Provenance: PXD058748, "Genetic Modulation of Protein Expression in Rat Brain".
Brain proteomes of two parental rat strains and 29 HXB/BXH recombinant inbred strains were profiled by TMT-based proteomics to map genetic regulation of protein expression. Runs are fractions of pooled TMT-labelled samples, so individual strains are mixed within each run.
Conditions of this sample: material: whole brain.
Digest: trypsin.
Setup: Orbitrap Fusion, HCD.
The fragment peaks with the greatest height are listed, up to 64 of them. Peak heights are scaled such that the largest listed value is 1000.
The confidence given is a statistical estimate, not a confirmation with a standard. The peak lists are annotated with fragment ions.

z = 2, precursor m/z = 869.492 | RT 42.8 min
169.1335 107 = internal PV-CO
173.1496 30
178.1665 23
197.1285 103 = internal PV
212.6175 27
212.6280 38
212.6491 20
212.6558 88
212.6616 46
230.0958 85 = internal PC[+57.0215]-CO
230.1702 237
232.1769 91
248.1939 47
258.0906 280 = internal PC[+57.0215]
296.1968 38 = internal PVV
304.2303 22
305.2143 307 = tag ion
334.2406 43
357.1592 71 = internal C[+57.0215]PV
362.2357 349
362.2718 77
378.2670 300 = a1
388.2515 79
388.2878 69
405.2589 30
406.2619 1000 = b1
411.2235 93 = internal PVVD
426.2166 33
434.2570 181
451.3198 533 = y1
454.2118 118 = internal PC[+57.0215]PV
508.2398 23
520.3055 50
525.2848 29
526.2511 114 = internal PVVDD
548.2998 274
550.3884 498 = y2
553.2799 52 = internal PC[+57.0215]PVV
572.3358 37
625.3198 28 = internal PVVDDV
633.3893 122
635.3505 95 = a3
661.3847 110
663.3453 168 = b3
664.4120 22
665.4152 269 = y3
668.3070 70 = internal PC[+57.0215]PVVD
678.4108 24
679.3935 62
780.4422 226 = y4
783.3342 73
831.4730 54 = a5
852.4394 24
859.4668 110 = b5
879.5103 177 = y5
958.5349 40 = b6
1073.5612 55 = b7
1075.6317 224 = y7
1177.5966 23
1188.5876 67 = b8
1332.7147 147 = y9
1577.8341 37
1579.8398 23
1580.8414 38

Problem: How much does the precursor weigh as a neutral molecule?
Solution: 1736.969 Da, from (m/z − 1.00728) × 2.

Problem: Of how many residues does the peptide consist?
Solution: It has 10 residues.

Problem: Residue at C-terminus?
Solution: Lysine (K).

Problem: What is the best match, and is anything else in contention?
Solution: [+304.2071]-TPC[+57.0215]PVVDDVK[+304.2071]
Match confidence: 99%

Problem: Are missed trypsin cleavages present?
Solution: Count: 0.

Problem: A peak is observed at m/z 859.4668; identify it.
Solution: The peak at m/z 859.4668 comes from b5, that is, the first 5 residues (TPCPV), charge 1+.

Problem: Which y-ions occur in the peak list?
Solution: y1, y2, y3, y4, y5, y7 and y9.